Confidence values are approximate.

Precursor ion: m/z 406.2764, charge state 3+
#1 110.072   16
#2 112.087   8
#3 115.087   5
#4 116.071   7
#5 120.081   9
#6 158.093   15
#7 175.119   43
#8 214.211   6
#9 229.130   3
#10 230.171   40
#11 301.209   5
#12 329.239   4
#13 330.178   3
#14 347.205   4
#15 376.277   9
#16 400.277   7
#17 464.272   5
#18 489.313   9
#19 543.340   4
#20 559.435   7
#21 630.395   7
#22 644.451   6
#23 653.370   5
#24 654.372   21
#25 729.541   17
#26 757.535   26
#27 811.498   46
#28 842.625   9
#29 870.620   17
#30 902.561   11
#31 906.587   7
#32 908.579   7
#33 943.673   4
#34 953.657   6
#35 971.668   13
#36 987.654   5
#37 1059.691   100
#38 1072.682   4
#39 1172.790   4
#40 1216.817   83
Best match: [TMT6plex]-K[TMT6plex]GLITAR
Confidence: very high
Modified residues: a TMT 6/10/11-plex tag on the N-terminus and a TMT 6/10/11-plex tag on K1
Formula: C49[13C]8H103N13[15N]2O13
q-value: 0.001
Measured neutral mass: 1215.807 Da
Order taken from the database: none
Fragment annotation:
ion	m/z
y1	175.119
y3	347.205
y6	630.395
b2	644.451
b3	757.535
b4	870.620
b5	971.668
y1-NH3	158.093
y2-NH3	229.130
y3-NH3	330.178
b5-H2O	953.657
a1	559.435
a3	729.541
a4	842.625
a5	943.673
parent-H2O^3+	400.277
parent	1216.817
immonium R-NH3	112.087
intact tag	230.171

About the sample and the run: The analysed material came from Homo sapiens. Recorded for this sample: strain: iPSC line with NKX2-1 GFP and SFTPC tdTomato reporters; material: iPSC-derived alveolar epithelial type 2 cells; genotype: doxycycline-inducible KRAS G12D in AAVS1; extract: whole proteome; tmt mix: doxycycline vs vehicle. Proteins were cut into peptides with trypsin. MS used: Q Exactive HF-X. These are deconvoluted peaks, so an ion of higher charge, the precursor included, can appear at its 1+ m/z.